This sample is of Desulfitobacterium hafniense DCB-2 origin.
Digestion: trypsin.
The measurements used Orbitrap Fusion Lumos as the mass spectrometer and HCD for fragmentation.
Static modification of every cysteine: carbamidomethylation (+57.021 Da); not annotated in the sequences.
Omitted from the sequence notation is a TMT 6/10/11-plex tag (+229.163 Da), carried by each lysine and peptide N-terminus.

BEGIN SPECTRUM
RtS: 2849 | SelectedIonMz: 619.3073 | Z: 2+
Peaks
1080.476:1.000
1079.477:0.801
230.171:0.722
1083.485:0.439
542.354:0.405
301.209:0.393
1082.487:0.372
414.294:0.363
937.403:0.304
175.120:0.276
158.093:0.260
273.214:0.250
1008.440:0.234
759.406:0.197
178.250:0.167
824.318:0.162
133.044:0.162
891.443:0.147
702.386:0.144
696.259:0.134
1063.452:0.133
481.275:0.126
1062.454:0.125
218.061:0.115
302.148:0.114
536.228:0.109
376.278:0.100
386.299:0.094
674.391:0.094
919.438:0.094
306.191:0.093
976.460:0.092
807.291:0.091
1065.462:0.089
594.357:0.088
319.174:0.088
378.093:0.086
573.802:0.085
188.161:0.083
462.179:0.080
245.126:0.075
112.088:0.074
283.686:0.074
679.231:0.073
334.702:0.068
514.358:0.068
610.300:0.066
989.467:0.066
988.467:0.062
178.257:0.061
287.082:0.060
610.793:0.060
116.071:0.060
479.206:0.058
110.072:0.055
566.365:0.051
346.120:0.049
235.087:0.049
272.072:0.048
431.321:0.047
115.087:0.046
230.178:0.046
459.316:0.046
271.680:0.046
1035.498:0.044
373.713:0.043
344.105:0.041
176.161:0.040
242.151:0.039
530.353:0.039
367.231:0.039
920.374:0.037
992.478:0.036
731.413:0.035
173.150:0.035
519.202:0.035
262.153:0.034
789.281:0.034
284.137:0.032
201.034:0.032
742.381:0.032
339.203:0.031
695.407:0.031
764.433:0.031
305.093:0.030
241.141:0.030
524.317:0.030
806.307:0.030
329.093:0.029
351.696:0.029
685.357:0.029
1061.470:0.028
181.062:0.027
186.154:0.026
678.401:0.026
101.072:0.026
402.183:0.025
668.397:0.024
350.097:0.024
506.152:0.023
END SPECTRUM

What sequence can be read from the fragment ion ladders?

Taking the precursor at m/z 619.3073 with its charge of 2+, we get a neutral mass of 1236.600 Da.

y ladder from the C-terminus, baseline water + proton = 19.018:
y1 175.120: +156.102 = R
y2 262.153: +87.033 = S
y3 319.174: +57.021 = G
y4 479.206: +160.032 = C(+57.02)
y5 536.228: +57.022 = G
y6 696.259: +160.031 = C(+57.02)
y7 824.318: +128.059 = Q
y8 937.403: +113.085 = L/I
Difference between MH+ and the last y ion: 300.20 = A with the terminal +229.16

The b ladder begins at 1.007 (a proton) and is read from the N-terminus:
b1 301.209: +300.202 = A with the terminal +229.16
b2 414.294: +113.085 = L/I
b3 542.354: +128.060 = Q
b4 702.386: +160.032 = C(+57.02)
b5 759.406: +57.020 = G
b6 919.438: +160.032 = C(+57.02)
b7 976.460: +57.022 = G
Beyond the last b ion, up to the whole peptide (MH+, less water): 243.14 = a gap that may be R + S (this step gives no order)

Spectrum assigned to ALQCGCGSR (calc. 1236.591 Da). The masses do not tell L from I, so that choice is not read from the ladders.

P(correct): 99%
Annotated peaks: 175.120 = y1, 262.153 = y2, 319.174 = y3, 479.206 = y4, 536.228 = y5, 696.259 = y6, 824.318 = y7, 937.403 = y8, 301.209 = b1, 414.294 = b2, 542.354 = b3, 702.386 = b4, 759.406 = b5, 919.438 = b6, 976.460 = b7, 158.093 = y1-NH3, 245.126 = y2-NH3, 302.148 = y3-NH3, 462.179 = y4-NH3, 519.202 = y5-NH3, 679.231 = y6-NH3, 806.307 = y7-H2O, 807.291 = y7-NH3, 920.374 = y8-NH3, 685.357 = b4-NH3, 742.381 = b5-NH3, 273.214 = a1, 386.299 = a2, 514.358 = a3, 674.391 = a4, 731.413 = a5, 891.443 = a6, 610.300 = precursor-H2O²⁺, 610.793 = precursor-NH3²⁺, 287.082 = internal-CGS-H2O, 305.093 = internal-CGS, 346.120 = internal-QCG, 378.093 = internal-CGC, 402.183 = internal-LQC, 506.152 = internal-QCGC, 101.072 = imm Q, 112.088 = imm R-NH3, 133.044 = imm C(cam), 230.171 = intact tag